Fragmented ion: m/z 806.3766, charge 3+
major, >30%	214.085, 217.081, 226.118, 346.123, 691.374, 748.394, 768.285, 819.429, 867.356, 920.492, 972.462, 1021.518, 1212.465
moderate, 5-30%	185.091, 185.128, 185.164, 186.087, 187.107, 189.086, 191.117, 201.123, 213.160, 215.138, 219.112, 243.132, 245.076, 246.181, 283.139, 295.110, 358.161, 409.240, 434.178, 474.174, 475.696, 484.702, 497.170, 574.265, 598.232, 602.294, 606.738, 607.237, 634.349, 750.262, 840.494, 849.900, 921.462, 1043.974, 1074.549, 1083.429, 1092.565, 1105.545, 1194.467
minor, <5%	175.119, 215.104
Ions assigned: y2 at 246.181 | y3 at 409.240 | y5 at 634.349 | y6 at 691.374 | y7 at 748.394 | y8 at 819.429 | y9 at 920.492 | y10 at 1021.518 | y11 at 1092.565 | b2 at 295.110 | b4 at 497.170 | b7 at 768.285 | b8 at 867.356 | b10 at 1083.429 | b11 at 1212.465 | y11-H2O at 1074.549 | b7-H2O at 750.262 | b11-H2O at 1194.467 | internal-LA at 185.128 | internal-AGG at 186.087 | internal-TD-CO at 189.086 | internal-VT at 201.123 | internal-EL-CO at 215.138 | internal-TD at 217.081 | internal-PQ at 226.118 | internal-EL at 243.132 | internal-DE at 245.076 | internal-GPQ at 283.139 | internal-TDE at 346.123 | internal-DEL at 358.161
Sequence: FM[Oxidation]SDDGVVTDELATTAGGPQYVK - 99%
Molecular formula: C104H161N25O39S
Calculated mass: 2416.1104 Da
Precursor mass error: -1.0 ppm
Explained intensity: 67%
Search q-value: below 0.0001
Source protein: Amino acid binding protein (PA4913, Q9HUQ0)
Precursor neutral mass: 2416.108 Da

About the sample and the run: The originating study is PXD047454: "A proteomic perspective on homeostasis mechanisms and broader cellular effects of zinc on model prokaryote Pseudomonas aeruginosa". The sample under study is from Pseudomonas aeruginosa PAO1. Digestion protease: trypsin. Spectra from Q Exactive.